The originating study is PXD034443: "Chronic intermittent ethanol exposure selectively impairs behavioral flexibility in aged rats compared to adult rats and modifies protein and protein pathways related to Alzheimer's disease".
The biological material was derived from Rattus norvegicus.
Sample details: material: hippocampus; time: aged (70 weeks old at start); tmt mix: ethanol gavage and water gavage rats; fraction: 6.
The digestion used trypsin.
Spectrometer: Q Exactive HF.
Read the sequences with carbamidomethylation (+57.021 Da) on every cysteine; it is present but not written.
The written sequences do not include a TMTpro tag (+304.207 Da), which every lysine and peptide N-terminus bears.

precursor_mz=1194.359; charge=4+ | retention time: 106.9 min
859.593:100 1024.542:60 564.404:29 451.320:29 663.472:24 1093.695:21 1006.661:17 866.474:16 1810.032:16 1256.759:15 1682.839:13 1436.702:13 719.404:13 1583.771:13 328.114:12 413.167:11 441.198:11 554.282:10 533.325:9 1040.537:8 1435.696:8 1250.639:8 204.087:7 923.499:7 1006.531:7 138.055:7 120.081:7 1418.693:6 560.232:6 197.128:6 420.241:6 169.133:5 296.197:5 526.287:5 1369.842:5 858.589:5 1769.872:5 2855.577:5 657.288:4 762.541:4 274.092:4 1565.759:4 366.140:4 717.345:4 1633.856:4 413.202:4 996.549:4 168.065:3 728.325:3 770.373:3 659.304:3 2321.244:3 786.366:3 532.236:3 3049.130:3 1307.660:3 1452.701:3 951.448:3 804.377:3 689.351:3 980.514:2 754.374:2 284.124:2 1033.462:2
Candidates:
  DIWFGTPEGEFVSM[Oxidation]GVISDGNSYGVPDDLLYSFPVVIK [confident]
PTMs: oxidation on M14
Chemical formula: C209[13C]14H331N43[15N]4O66S
Monoisotopic mass: 4773.4061 Da
Bond coverage: 22 of 37
From protein: Malate dehydrogenase, cytoplasmic (Mdh1, O88989)
Taxon: Rattus norvegicus
Observed mass: 4773.407 Da
Explained peaks:
451.32 y1
564.40 y2
663.47 y3
762.54 y4
859.59 y5
1006.66 y6
1093.70 y7
1256.76 y8
1369.84 y9
1810.03 y13
420.24 b1
533.33 b2
719.40 b3
866.47 b4
923.50 b5
1024.54 b6
1250.64 b8
1307.66 b9
1436.70 b10
1583.77 b11
1682.84 b12
1769.87 b13
1006.53 b6-18
1418.69 b10-18
1565.76 b11-18
996.55 a6
169.13 int. VP-28
197.13 int. VP
284.12 int. PEG
296.20 int. PVV
328.11 int. PDD
413.17 int. PEGE
441.20 int. PDDL
554.28 int. PDDLL
560.23 int. PEGEF
659.30 int. PEGEFV
717.35 int. PDDLLY
120.08 immonium F